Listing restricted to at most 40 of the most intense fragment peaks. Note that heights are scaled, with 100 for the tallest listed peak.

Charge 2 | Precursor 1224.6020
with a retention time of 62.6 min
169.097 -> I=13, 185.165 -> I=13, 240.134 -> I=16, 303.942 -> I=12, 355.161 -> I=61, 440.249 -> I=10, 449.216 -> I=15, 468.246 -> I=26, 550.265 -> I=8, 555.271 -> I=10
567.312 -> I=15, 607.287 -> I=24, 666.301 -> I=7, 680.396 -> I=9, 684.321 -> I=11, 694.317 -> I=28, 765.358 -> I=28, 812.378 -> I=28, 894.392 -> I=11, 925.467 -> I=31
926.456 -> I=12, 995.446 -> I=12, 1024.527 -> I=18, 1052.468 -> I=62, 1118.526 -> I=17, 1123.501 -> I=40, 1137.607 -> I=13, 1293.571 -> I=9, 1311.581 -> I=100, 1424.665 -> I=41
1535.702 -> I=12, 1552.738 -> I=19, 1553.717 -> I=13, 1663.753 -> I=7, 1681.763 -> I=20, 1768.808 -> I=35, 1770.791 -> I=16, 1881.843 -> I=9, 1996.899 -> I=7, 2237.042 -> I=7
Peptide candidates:
- VIPAADLSEQISTAGTEASGTGNMK, confident, 99%
PTMs: none; Chemical formula: C101H170N28O40S; Share of listed intensity explained: 80%; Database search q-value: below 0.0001
Annotated peaks:
internal PA 169.097
a2 185.165
internal PAA 240.134
internal PAAD 355.161
y4 449.216
internal PAADL 468.246
y5 550.265
b6 567.312
y6 607.287
b7 680.396
y7 694.317
y8 765.358
y9 894.392
y10 995.446
b10 1024.527
y11 1052.468
y23++ 1118.526
y12 1123.501
b11 1137.607
y14-H2O 1293.571
y14 1311.581
y15 1424.665
y16-NH3 1535.702
y16 1552.738
y17-H2O 1663.753
y17 1681.763
y18 1768.808
y20 1996.899

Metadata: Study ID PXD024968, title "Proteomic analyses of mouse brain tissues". Species sampled: Mus musculus. The study examines brain proteome changes in a creatine transporter (Slc6a8) knockout mouse model of creatine transporter deficiency and the effect of intranasal dodecyl creatine ester treatment. Label-free proteomics was done on cortex, hippocampus, cerebellum, brain stem and muscle from wild-type, vehicle-treated knockout and treated knockout mice (8 per group). This run set holds vehicle-treated knockout and wild-type mice. The peptides result from digestion with trypsin. Spectra were recorded on Q Exactive HF using HCD fragmentation.